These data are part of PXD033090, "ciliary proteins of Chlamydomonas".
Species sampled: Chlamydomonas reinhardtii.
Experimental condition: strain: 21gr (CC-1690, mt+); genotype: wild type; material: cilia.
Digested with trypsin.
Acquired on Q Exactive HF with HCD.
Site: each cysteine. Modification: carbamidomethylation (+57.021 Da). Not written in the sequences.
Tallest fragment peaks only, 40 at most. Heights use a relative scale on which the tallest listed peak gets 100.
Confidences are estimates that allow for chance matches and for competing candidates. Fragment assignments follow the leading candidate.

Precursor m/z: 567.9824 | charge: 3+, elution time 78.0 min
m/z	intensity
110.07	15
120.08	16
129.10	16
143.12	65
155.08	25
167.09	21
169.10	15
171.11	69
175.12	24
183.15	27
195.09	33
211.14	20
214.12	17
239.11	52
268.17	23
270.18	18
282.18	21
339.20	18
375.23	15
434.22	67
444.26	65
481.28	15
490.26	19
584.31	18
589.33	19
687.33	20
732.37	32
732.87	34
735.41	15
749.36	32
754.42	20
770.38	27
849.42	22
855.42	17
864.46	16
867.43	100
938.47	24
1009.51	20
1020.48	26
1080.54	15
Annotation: 110.07 imm H, 129.10 y1-H2O, 143.12 a2, 171.11 b2, 214.12 AAA internal, 268.17 LGP internal, 282.18 PLA internal, 339.20 ALGP internal, 434.22 y9++, 584.31 y6, 770.38 y8, 849.42 y9-H2O, 867.43 y9, 938.47 y10, 1009.51 y11, 1080.54 y12
Likeliest peptide: VALGPLAAAAPGEAGHTAK
Probability: 0.90
PTMs: none; Theoretical neutral mass: 1700.9210 Da; Precursor error: +2.6 ppm; Matched intensity: 47%; Bond coverage: 7 of 18; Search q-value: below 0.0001; Taxon: Chlamydomonas reinhardtii; Order not shown by the fragments: V1-A2, L3-A7, G12-E13, A14-K19